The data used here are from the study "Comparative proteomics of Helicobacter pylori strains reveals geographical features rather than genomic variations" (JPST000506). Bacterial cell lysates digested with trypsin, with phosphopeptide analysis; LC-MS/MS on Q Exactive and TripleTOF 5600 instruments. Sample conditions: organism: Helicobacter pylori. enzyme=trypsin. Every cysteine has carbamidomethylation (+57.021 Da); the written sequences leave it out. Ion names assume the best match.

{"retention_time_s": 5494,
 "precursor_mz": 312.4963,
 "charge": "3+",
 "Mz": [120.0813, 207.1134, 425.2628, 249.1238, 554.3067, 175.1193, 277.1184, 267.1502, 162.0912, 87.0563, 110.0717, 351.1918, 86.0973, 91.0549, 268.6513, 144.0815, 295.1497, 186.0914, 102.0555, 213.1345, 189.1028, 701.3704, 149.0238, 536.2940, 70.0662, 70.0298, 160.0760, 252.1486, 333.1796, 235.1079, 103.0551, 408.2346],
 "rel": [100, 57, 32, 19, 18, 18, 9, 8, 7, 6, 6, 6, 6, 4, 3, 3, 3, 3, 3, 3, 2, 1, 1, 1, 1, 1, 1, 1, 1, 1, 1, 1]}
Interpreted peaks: 175.1193: y1 +R, 425.2628: y3 +IH, 213.1345: y3++, 554.3067: y4 +E, 701.3704: y5 +F, 351.1918: y5++, 235.1079: b2 +SF, 295.1497: y2-NH3, 408.2346: y3-NH3, 536.2940: y4-H2O, 268.6513: y4-H2O++, 207.1134: a2, 249.1238: internal FE-CO, 277.1184: internal FE, 86.0973: Imm-L/I, 102.0555: Imm-E, 110.0717: Imm-H, 120.0813: Imm-F
Assignment: SFFEIHR - very high, 98%
Precursor error: +1.0 ppm
Observed mass: 934.467 Da